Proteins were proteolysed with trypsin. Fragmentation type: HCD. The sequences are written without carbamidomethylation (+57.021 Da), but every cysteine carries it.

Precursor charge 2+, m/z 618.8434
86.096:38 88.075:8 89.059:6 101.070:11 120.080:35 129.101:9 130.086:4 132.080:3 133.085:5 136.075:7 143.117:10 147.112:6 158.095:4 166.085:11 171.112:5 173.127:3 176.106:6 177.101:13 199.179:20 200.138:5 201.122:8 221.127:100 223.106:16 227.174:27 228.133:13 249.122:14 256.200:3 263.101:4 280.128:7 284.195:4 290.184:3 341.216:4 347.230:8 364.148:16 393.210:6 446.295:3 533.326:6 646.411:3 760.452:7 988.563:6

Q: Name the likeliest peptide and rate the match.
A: TFDINLSVSLK, near certain

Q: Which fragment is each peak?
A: imm. L/I at 86.096, imm. F at 120.080, y1-H2O at 129.101, y1-NH3 at 130.086, y1 at 147.112, internal LS-CO at 173.127, internal IN-CO at 200.138, internal LS at 201.122, a2 at 221.127, internal IN at 228.133, b2 at 249.122, internal FD at 263.101, internal INL at 341.216, y3 at 347.230, b3 at 364.148, y4 at 446.295, y5 at 533.326, y6 at 646.411, y7 at 760.452, y9 at 988.563

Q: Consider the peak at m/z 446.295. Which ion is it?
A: Peak at m/z 446.295, assigned y4: the last 4 residues (VSLK), charge 1+.